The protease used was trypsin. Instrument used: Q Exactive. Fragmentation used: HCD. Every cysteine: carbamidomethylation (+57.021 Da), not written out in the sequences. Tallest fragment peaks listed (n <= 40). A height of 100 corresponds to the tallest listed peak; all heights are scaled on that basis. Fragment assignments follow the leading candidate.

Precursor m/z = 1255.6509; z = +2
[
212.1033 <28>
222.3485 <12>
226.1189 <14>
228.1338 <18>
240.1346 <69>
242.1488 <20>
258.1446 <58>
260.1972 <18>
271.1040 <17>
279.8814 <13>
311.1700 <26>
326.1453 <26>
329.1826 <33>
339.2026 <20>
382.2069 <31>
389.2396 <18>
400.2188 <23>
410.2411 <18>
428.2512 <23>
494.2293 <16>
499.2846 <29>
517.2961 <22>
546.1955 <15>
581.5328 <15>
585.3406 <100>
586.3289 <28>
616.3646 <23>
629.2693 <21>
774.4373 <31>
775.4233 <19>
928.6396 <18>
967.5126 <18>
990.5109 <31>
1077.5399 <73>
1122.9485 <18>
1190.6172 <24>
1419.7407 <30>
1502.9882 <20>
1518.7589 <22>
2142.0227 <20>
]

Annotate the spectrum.
260.1972,y2 +LK
389.2396,y3 +E
517.2961,y4 +Q
616.3646,y5 +V
774.4373,y7 +SA
990.5109,y9 +SE
1077.5399,y10 +S
1190.6172,y11 +I
1419.7407,y13 +TQ
258.1446,b3 +VAS
428.2512,b5 +VA
499.2846,b6 +A
586.3289,b7 +S
240.1346,b3-H2O
339.2026,b4-H2O
410.2411,b5-H2O
228.1338,internal VQ
242.1488,internal QI
311.1700,internal VTQ-H2O
329.1826,internal VTQ
400.2188,internal AVTQ

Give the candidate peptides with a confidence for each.
VASVAASFSTAVTQISSESAVQELK
P(correct): 0.99

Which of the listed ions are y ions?
y2, y3, y4, y5, y7, y9, y10, y11 and y13.

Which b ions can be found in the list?
b3, b5, b6 and b7.